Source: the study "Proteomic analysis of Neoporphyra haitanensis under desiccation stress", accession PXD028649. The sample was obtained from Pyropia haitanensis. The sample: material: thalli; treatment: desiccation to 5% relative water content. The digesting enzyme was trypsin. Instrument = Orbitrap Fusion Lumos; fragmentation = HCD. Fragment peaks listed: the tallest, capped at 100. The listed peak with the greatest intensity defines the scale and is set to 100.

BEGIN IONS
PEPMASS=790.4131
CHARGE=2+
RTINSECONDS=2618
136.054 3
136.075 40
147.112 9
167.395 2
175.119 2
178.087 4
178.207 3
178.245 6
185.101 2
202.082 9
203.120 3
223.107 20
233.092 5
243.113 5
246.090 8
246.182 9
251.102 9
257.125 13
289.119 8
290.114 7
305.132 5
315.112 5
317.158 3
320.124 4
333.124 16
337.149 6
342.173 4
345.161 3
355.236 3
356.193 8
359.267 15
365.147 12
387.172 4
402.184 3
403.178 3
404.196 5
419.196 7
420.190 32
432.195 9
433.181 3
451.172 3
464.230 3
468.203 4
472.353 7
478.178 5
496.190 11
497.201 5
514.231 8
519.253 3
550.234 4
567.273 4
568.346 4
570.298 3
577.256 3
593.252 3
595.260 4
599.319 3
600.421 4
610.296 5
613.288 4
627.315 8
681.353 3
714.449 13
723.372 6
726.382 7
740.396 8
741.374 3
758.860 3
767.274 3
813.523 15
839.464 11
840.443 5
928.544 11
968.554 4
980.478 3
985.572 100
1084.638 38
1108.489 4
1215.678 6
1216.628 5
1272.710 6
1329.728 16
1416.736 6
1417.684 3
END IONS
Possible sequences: {"YSGGMVGDVNQILVK": "99%"}
Elemental formula: C69H114N18O22S
Monoisotopic mass: 1578.8076 Da
Precursor mass error: +2.6 ppm
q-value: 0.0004
Source protein: Uncharacterized protein (I4F81_012594, A0ACC3CJY5)
Order not shown by the fragments: N10-Q11
Peaks accounted for: y1 = 147.112; y2 = 246.182; y3 = 359.267; y4 = 472.353; y6 = 714.449; y7 = 813.523; y8 = 928.544; y9 = 985.572; y10 = 1084.638; y11 = 1215.678; y12 = 1272.710; y13 = 1329.728; y14 = 1416.736; b2 = 251.102; b4 = 365.147; b5 = 496.190; b6 = 595.260; b11 = 1108.489; y9-NH3 = 968.554; b2-H2O = 233.092; b3-H2O = 290.114; b5-H2O = 478.178; a2 = 223.107; a4 = 337.149; SGG internal = 202.082; GGM internal = 246.090; SGGM internal = 333.124; GGMV internal = 345.161; QIL internal = 355.236; NQI internal = 356.193; immonium Y = 136.075